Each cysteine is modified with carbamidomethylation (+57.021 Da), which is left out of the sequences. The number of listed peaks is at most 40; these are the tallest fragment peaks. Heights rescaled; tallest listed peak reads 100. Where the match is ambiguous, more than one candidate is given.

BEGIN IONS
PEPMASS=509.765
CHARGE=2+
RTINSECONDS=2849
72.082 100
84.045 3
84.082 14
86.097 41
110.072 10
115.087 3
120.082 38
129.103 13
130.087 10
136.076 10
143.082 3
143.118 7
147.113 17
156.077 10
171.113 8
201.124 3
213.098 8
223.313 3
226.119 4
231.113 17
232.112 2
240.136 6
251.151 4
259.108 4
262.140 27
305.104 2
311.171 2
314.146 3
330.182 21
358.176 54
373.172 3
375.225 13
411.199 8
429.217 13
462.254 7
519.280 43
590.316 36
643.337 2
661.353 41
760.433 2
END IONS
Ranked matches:
1. [Gln->pyro-Glu]-QFVAAGSLDK [0.99]
Monoisotopic mass: 1017.5131 Da
Intensity explained: 88%
Bonds covered: 8 of 9
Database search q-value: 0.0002
From protein: Transcriptional repressor Tup1 N-terminal domain-containing protein (SMACR_07111, A0A8S8ZQ94)
Residues: 443-452
Taxon: Sordaria macrospora
Observed mass: 1017.515 Da
Peak annotations: {"y1": 147.11, "y2": 262.14, "y3": 375.23, "y4": 462.25, "y5": 519.28, "y6": 590.32, "y7": 661.35, "b2": 259.11, "b3": 358.18, "b4": 429.22, "y1-H2O": 129.10, "y1-NH3": 130.09, "y7-H2O": 643.34, "a1": 84.05, "a2": 231.11, "a3": 330.18, "internal AA-CO": 115.09, "internal AA": 143.08, "internal VA-CO": 143.12, "internal VA": 171.11, "internal SL": 201.12, "internal GSLD": 373.17, "imm V": 72.08, "imm K-NH3": 84.08, "imm L/I": 86.10, "imm F": 120.08}

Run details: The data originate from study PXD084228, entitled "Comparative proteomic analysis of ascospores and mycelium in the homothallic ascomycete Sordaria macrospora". Sample: Sordaria macrospora. Sample conditions: genotype: wild type; medium: SWG medium. The peptides come from proteins digested with trypsin. Acquired on Q Exactive HF with HCD.